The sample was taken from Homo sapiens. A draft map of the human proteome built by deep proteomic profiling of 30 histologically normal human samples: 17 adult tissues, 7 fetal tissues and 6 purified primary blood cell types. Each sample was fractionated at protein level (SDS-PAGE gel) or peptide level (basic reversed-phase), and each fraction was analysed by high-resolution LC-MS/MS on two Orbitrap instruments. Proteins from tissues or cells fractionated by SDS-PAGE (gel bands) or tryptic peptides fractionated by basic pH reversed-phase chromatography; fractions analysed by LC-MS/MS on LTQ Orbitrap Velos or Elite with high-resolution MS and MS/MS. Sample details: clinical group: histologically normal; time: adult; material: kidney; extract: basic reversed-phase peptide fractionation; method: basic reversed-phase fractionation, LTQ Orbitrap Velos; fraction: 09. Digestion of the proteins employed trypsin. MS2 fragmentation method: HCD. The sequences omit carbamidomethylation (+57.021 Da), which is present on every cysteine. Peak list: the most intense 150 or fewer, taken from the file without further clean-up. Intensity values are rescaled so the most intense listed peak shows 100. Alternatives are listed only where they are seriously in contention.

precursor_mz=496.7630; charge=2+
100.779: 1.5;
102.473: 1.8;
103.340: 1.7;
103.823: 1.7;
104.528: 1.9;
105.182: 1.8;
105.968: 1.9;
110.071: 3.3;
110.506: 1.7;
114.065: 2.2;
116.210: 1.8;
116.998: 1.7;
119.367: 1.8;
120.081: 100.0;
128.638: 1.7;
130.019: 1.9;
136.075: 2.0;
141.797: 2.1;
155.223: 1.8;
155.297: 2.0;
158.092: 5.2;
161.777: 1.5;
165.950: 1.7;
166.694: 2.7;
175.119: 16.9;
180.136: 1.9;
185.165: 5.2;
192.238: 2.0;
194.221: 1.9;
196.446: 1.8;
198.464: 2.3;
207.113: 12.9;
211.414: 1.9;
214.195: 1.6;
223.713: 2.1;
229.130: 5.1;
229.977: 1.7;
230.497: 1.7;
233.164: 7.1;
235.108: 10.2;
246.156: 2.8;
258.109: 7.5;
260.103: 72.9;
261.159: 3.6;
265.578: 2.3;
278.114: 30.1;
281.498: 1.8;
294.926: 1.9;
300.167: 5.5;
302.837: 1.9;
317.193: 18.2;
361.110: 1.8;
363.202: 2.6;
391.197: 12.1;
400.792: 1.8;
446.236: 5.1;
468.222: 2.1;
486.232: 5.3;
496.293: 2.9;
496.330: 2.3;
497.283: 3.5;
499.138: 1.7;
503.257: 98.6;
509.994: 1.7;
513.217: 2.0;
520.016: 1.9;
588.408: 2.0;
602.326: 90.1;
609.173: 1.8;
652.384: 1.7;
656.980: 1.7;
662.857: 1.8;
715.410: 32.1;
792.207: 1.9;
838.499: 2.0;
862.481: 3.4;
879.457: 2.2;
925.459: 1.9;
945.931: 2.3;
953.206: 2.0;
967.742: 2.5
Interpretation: [Carbamyl]-SFLVGEAAR (99%)
Elemental formula: C43H69N13O14 | Share of listed intensity explained: 79% | Protein match: Peroxisomal acyl-coenzyme A oxidase 1 (ACOX1, Q15067) | Residues: 283-291
Interpreted peaks:
* 120.081 = imm F
* 158.092 = y1-NH3
* 175.119 = y1
* 229.130 = y2-NH3
* 233.164 = internal FL-CO
* 246.156 = y2
* 258.109 = internal GEA
* 260.103 = b2-H2O
* 261.159 = internal FL
* 278.114 = b2
* 300.167 = y3-NH3
* 317.193 = y3
* 363.202 = a3
* 391.197 = b3
* 446.236 = y4
* 486.232 = y5-NH3
* 503.257 = y5
* 602.326 = y6
* 715.410 = y7
* 862.481 = y8